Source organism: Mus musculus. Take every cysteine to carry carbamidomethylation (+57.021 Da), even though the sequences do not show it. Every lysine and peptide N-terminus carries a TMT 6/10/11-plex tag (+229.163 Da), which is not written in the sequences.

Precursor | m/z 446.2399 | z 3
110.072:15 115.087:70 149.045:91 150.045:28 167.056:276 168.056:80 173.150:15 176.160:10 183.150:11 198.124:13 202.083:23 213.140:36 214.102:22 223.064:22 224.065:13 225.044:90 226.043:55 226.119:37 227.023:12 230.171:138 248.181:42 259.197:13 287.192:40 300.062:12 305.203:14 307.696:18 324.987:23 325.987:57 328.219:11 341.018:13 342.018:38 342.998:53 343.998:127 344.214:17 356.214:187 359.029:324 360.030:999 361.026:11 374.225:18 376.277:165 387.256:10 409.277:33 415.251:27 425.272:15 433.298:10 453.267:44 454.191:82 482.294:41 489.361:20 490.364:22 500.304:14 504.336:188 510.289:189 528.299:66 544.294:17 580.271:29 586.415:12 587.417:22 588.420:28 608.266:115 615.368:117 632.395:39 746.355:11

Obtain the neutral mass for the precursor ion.
It is 1335.698 Da, since (m/z − 1.00728) × 3 gives that value.

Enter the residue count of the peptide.
Its length is 9 residues.

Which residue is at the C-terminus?
Lysine, i.e. K.

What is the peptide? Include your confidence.
1. GS[Phospho]PGPQGAK [high, 99%]

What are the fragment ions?
| m/z | ion |
|---|---|
| 376.277 | y1 |
| 504.336 | y3 |
| 632.395 | y4 |
| 287.192 | b1 |
| 454.191 | b2 |
| 608.266 | b4 |
| 615.368 | y4-NH3 |
| 356.214 | b2-H3PO4 |
| 453.267 | b3-H3PO4 |
| 510.289 | b4-H3PO4 |
| 259.197 | a1 |
| 580.271 | a4 |
| 230.171 | whole tag |

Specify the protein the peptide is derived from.
Treacle protein (Tcof1, O08784), residues 1241 to 1249.

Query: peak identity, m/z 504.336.
What appears at m/z 504.336 is y3, namely the last 3 residues (GAK), charge 1+.